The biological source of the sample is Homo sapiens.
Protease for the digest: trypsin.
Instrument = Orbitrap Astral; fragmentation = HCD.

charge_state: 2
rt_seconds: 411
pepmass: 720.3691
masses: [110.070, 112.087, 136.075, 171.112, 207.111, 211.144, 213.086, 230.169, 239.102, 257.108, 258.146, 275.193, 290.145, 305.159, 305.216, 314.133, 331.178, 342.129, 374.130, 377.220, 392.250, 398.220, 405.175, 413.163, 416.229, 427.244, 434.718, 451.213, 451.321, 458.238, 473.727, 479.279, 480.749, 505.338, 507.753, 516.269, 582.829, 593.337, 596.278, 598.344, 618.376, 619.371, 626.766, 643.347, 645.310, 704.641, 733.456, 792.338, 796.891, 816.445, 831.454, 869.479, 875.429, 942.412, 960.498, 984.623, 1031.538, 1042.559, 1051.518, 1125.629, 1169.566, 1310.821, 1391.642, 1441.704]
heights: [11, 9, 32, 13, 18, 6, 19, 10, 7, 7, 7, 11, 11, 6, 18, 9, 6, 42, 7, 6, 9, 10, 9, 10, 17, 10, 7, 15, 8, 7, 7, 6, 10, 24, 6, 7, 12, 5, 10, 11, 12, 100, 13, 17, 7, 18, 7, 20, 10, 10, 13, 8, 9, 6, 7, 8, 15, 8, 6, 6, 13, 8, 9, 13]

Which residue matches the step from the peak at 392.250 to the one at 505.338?
Gap 113.088: leucine or isoleucine (L/I), residue mass 113.084.

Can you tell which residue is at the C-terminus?
G, that is, glycine.

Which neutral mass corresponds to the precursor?
Using (m/z − 1.00728) × 2, the mass is 1438.724 Da.

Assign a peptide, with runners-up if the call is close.
[TMTpro]-SINPDEAVAYG
Confidence: 99%

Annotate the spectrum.
* 136.08 = Imm-Y
* 239.10 = y2
* 305.22 = whole tag
* 342.13 = PDE internal
* 392.25 = b1
* 505.34 = b2
* 619.37 = b3
* 831.45 = b5
* 960.50 = b6
* 1031.54 = b7

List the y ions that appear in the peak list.
y2.